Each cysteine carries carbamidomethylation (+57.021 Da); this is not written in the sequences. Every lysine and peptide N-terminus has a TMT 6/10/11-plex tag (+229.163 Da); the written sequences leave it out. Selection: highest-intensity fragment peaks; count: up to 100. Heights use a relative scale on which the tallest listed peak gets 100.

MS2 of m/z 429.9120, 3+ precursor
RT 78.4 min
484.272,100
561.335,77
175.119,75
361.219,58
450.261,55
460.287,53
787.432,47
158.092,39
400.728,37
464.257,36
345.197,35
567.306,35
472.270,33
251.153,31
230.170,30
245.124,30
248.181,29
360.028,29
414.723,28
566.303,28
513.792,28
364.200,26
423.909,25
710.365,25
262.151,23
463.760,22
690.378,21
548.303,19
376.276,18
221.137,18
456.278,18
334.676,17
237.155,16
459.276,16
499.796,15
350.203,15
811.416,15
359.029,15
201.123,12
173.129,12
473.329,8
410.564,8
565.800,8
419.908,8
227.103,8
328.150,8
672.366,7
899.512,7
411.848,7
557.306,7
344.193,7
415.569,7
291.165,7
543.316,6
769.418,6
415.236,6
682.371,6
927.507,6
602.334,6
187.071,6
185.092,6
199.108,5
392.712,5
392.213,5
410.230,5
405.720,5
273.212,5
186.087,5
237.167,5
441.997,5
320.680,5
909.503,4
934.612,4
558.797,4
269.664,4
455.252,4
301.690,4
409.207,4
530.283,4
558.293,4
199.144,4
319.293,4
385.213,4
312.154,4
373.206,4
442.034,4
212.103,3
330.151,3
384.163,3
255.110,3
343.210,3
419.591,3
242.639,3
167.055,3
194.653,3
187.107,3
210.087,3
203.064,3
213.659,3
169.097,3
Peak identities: 175.12 is y1 | 262.15 is y2 | 361.22 is y3 | 460.29 is y4 | 561.34 is y5 | 690.38 is y6 | 787.43 is y7 | 472.27 is y8(2+) | 345.20 is b1 | 251.15 is b2(2+) | 364.20 is b4(2+) | 414.72 is b5(2+) | 927.51 is b6 | 464.26 is b6(2+) | 513.79 is b7(2+) | 557.31 is b8(2+) | 158.09 is y1-17 | 245.12 is y2-17 | 343.21 is y3-18 | 344.19 is y3-17 | 672.37 is y6-18 | 769.42 is y7-18 | 385.21 is y7-18(2+) | 463.76 is y8-17(2+) | 484.27 is b2-17 | 242.64 is b2-17(2+) | 291.17 is b3-17(2+) | 710.37 is b4-17 | 811.42 is b5-17 | 405.72 is b5-18(2+) | 909.50 is b6-18 | 455.25 is b6-18(2+) | 548.30 is b8-18(2+) | 899.51 is a6 | 423.91 is precursor-18(3+) | 169.10 is internal VS-18 | 173.13 is internal TV-28 | 187.11 is internal VS | 199.11 is internal PE-28 | 199.14 is internal VV | 201.12 is internal TV | 227.10 is internal PE | 328.15 is internal PET | 230.17 is tag ion
Likeliest peptide: DRPETVVSR 99%
Mods: only the fixed ones | Intensity explained: 64% | Bonds covered: 8 of 8 | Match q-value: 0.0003 | Organism: Homo sapiens | Order taken from the database: none

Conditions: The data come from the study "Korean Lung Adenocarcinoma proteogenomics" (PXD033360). organism=Homo sapiens. Experimental condition: material: lung tissue; clinical group: never-smoker lung adenocarcinoma without EGFR or ALK alteration; extract: tryptic peptides, high-pH reversed-phase fraction, global proteome; fraction: 14. Protease for the digest: trypsin. Acquisition details: instrument Q Exactive, fragmentation HCD.